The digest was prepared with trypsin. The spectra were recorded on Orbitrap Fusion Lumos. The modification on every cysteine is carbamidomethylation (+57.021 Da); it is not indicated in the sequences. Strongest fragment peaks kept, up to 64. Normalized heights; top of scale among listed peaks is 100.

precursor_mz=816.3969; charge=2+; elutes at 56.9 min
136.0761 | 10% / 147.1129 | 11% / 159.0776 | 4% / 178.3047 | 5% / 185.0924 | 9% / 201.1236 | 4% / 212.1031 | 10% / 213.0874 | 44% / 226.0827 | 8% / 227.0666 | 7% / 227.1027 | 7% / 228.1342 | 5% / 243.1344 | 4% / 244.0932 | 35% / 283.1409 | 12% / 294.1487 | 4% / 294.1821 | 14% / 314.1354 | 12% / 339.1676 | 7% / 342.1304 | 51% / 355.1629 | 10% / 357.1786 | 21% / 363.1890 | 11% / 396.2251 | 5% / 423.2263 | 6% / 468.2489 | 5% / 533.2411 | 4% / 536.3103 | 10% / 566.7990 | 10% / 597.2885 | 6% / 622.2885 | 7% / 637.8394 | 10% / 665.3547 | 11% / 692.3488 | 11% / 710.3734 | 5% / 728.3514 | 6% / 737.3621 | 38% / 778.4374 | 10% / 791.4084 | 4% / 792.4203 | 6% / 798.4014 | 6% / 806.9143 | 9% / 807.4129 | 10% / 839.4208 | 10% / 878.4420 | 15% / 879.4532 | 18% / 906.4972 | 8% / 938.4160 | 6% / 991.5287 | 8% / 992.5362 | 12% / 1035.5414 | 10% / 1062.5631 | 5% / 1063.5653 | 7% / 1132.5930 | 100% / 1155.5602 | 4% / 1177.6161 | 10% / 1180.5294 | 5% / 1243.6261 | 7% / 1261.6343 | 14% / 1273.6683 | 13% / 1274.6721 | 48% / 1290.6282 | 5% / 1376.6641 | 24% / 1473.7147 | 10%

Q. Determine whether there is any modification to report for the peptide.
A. No modifications to list.

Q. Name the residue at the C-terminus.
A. Lysine, K.

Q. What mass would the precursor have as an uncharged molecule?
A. M = (m/z − 1.00728) × 2 = 1630.779 Da.

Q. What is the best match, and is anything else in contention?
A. SAPDEPEQLELEFK (confidence 0.99)

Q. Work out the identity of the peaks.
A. 147.1129 = y1; 159.0776 = b2; 228.1342 = a3; 294.1821 = y2; 342.1304 = internal-PDE; 355.1629 = internal-PEQ; 423.2263 = y3; 468.2489 = internal-PEQL; 536.3103 = y4; 566.7990 = y9^2+; 597.2885 = internal-PEQLE; 665.3547 = y5; 710.3734 = internal-PEQLEL; 728.3514 = y12-H2O^2+; 737.3621 = y12^2+; 778.4374 = y6; 906.4972 = y7; 1035.5414 = y8; 1132.5930 = y9; 1243.6261 = y10-H2O; 1261.6343 = y10; 1376.6641 = y11; 1473.7147 = y12

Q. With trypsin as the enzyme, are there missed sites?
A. Missed sites: 0.